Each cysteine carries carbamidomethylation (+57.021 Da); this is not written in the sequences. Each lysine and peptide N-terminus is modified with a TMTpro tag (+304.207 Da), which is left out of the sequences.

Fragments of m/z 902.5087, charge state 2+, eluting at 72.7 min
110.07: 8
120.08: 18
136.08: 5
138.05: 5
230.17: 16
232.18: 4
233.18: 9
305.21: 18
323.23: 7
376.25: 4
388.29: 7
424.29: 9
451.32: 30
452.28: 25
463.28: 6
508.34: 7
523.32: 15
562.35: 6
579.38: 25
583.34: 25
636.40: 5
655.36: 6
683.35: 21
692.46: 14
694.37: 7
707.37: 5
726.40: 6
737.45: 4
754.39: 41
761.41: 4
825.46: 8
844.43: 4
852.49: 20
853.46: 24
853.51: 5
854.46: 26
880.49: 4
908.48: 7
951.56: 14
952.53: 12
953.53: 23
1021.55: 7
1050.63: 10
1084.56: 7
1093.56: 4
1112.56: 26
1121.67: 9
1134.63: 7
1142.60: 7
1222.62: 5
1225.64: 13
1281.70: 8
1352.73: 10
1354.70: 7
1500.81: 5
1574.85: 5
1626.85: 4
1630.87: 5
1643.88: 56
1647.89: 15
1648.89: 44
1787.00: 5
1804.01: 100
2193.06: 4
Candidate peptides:
1. FACAVVCIQK, 0.99
Mods: only the fixed ones
Theoretical neutral mass: 1803.0032 Da
Precursor error: -0.2 ppm
Bond coverage: 9 of 9
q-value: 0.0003
Species: Rattus norvegicus
Precursor neutral mass: 1803.003 Da
Residues whose order the peaks leave open: none
Fragment annotation: 451.32 y1; 579.38 y2; 692.46 y3; 852.49 y4; 951.56 y5; 1050.63 y6; 1121.67 y7; 1281.70 y8; 1352.73 y9; 452.28 b1; 523.32 b2; 683.35 b3; 754.39 b4; 853.46 b5; 952.53 b6; 1112.56 b7; 1225.64 b8; 562.35 y2-NH3; 424.29 a1; 655.36 a3; 726.40 a4; 825.46 a5; 1084.56 a7; 1804.01 precursor; 120.08 imm(F); 305.21 tag ion; 854.46 b5 isotope

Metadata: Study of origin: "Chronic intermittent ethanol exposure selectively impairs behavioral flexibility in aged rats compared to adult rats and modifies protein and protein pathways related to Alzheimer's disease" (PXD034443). Sample origin: Rattus norvegicus. Recorded for this sample: material: hippocampus; time: young adult (8 weeks old at start); tmt mix: ethanol gavage and water gavage rats; fraction: 19. The protease here was trypsin. Instrument: Q Exactive HF.